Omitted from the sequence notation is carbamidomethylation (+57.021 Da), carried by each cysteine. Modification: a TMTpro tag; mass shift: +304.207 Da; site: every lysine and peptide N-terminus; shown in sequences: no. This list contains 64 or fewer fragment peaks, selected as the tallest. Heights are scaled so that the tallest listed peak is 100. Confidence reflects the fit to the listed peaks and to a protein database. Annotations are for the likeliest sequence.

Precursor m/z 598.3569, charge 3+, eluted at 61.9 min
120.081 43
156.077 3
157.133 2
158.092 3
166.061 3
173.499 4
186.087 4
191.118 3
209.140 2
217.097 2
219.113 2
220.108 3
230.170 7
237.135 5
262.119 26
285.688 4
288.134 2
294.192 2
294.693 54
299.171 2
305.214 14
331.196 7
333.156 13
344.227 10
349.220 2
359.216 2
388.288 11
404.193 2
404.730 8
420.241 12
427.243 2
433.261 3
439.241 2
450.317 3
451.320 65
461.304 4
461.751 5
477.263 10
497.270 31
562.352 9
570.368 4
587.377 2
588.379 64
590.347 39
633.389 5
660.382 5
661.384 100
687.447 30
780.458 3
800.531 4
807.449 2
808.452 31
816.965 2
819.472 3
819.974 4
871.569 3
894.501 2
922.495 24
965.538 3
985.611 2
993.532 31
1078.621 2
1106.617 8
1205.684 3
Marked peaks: 451.32: y1; 588.38: y2; 294.69: y2^2; 687.45: y3; 344.23: y3^2; 800.53: y4; 871.57: y5; 985.61: y6; 420.24: b1; 477.26: b2; 590.35: b3; 661.38: b4; 808.45: b5; 922.50: b6; 993.53: b7; 1106.62: b8; 1205.68: b9; 570.37: y2-18; 562.35: a3; 633.39: a4; 780.46: a5; 894.50: a6; 965.54: a7; 1078.62: a8; 158.09: int(NA-28); 186.09: int(NA); 191.12: int(AF-28); 209.14: int(VH-28); 219.11: int(AF); 237.14: int(VH); 262.12: int(FN); 299.17: int(NAI); 333.16: int(AFN); 404.19: int(AFNA); 120.08: Imm-F; 305.21: cleaved tag
Putative peptide: DGLAFNAIVHK (prob. 99%)
Modifications: only the fixed ones
Theoretical neutral mass: 1792.0492 Da
Error: -0.2 ppm
Intensity explained: 83%
Backbone bonds with an ion: 10 of 10
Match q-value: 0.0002
Source protein: Spectrin beta chain, non-erythrocytic 2 (Sptbn2, Q9QWN8)
Protein's organism: Rattus norvegicus
Neutral mass: 1792.049 Da
Order not shown by the fragments: none

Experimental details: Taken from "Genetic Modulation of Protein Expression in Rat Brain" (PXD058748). Organism of origin: Rattus norvegicus. Sample conditions: material: whole brain. The peptides come from proteins digested with trypsin. Mass spectrometer: Orbitrap Fusion. Fragmentation method: HCD.